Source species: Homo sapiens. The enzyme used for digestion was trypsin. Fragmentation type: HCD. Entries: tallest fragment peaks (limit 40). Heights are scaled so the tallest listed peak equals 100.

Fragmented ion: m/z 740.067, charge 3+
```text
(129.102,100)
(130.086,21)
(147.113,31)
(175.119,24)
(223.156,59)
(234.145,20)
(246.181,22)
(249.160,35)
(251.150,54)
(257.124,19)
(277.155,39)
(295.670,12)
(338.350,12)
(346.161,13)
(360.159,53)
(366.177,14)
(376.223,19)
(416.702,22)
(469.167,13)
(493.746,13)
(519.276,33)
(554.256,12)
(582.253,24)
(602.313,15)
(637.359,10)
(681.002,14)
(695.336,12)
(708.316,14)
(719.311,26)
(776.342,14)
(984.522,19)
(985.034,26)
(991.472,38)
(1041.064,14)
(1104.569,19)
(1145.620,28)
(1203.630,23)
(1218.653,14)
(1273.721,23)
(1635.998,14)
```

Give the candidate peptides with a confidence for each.
HLDESHLLKGDKNLVGSEVK [high, 99%]

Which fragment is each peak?
129.10: y1-H2O
223.16: a2
251.15: b2
360.16: b6++
519.28: y5
147.11: y1
1145.62: y11
719.31: b6
582.25: b5
1273.72: y12
416.70: b7++
246.18: y2
130.09: y1-NH3
984.52: y18++
366.18: b3
1041.06: y19++
469.17: int. DESH
554.26: a5
637.36: y12++

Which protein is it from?
Lysine-specific demethylase 3A (KDM3A, Q9Y4C1), residues 177 to 196.

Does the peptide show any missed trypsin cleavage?
Uncut after K9 and K12; total 2.

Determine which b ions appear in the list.
b2, b3, b5, b6 and b7.